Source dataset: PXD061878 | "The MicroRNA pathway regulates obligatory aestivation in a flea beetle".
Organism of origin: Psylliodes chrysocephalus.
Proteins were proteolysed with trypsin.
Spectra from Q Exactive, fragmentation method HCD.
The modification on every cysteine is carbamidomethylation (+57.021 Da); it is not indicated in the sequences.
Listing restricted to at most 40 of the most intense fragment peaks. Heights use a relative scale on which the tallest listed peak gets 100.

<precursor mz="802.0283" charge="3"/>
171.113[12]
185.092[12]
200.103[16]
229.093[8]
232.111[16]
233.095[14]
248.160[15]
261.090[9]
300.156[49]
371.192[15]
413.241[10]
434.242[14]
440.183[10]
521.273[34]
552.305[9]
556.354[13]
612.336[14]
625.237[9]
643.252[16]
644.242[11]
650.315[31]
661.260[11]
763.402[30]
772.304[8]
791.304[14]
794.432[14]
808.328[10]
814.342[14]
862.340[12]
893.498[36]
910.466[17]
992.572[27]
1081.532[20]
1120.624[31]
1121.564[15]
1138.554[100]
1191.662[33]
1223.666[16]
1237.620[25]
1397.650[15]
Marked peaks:
y2 +TK: 248.160
y3 +W: 434.242
y4 +S: 521.273
y5 +E: 650.315
y6 +L: 763.402
y7 +F: 910.466
y9 +GN: 1081.532
y10 +G: 1138.554
y11 +V: 1237.620
y12 +C: 1397.650
b2 +EM: 261.090
b6: 661.260
b7 +F: 808.328
b6-18: 643.252
b7-17: 791.304
b8-17: 862.340
a2: 233.095
internal AQ: 200.103
internal NN: 229.093
Peptide: EMANNTFAQCVGGNFLESWTK, confident
PTMs: only the fixed ones
Calculated monoisotopic mass: 2403.0624 Da
Error: +0.3 ppm
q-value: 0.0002
Protein: Probable enoyl-CoA hydratase, mitochondrial (PSYICH_LOCUS2354, A0A9P0G7N4)
Protein positions: 109-129
Protein's organism: Psylliodes chrysocephalus
Neutral mass: 2403.063 Da
Probable second peptide in the scan: LGELAQVVELEYLK/2 at m/z 802.45, with b2 171.113, b3 300.156, b4 413.241, y4 552.305, b6 612.336, y6 794.432, y7 893.498, y8 992.572, y9 1120.624, y10 1191.662